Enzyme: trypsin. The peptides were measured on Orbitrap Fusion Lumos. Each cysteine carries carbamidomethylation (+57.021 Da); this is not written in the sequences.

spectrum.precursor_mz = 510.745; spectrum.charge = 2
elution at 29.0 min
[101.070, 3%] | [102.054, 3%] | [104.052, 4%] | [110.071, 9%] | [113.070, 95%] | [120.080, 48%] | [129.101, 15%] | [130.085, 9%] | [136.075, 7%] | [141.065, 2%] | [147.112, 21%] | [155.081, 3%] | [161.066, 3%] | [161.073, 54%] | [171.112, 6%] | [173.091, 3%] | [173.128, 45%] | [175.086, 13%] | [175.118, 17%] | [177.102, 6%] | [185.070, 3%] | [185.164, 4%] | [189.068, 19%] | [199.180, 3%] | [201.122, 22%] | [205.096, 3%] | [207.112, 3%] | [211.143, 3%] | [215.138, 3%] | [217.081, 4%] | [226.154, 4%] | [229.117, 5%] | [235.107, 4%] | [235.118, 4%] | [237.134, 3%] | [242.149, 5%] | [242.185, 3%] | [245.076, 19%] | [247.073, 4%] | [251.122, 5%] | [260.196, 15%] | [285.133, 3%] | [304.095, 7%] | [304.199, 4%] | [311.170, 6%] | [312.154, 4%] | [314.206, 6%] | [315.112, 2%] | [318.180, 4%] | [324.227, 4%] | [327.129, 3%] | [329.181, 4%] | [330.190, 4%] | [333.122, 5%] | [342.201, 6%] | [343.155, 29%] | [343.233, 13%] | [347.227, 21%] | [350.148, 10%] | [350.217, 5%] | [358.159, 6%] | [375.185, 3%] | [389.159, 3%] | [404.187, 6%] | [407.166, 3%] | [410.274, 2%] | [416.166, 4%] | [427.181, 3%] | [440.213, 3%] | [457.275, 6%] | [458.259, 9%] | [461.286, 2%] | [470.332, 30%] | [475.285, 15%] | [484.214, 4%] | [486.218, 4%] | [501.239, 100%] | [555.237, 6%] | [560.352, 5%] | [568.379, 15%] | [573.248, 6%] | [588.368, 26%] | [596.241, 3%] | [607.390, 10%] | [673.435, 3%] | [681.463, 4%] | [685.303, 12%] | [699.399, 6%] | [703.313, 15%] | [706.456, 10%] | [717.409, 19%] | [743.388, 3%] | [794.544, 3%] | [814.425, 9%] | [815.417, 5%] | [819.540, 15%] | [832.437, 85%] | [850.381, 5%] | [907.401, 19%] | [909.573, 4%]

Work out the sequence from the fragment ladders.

Precursor at m/z 510.745 and 2+, hence neutral mass 1019.475 Da.

y series | from C-terminus | start H2O + H+ (19.018):
y1 175.118: +156.100 = R
y ion 404.187: +229.069 = tentatively D + N, order unknown
y ion 501.239: +97.052 = P
y ion 703.313: +202.074 = tentatively A + M, or D + S, order unknown
y ion 850.381: +147.068 = F
y ion 907.401: +57.020 = G
The whole peptide (MH+) lies 113.08 above the last y ion, matching L/I

Here is the b series, read from the N-terminus and starting from a proton (1.007):
b2 171.112: +170.105 = tentatively A + V, or G + L/I, order unknown
b3 318.180: +147.068 = F

Reading, N- to C-terminus: LGF<gap 202.074>P<gap 229.069>R (unresolved stretches are given as masses). Any L could be I.

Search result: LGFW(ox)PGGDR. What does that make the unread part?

202.074: W(ox), 202.074 by calculation
229.069: GGD, 229.070 by calculation
Peptide mass: 1019.482 Da (calculated).

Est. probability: 90%
Annotation: y5 (501.239); immonium F (120.080); y6-H2O²⁺ (343.155); y8 (907.401); y1 (175.118); y6 (703.313); y6-H2O (685.303); y4 (404.187); b2 (171.112); y7 (850.381); y5²⁺ (251.122); b3 (318.180); y5-NH3 (484.214); int(PGGD) (327.129)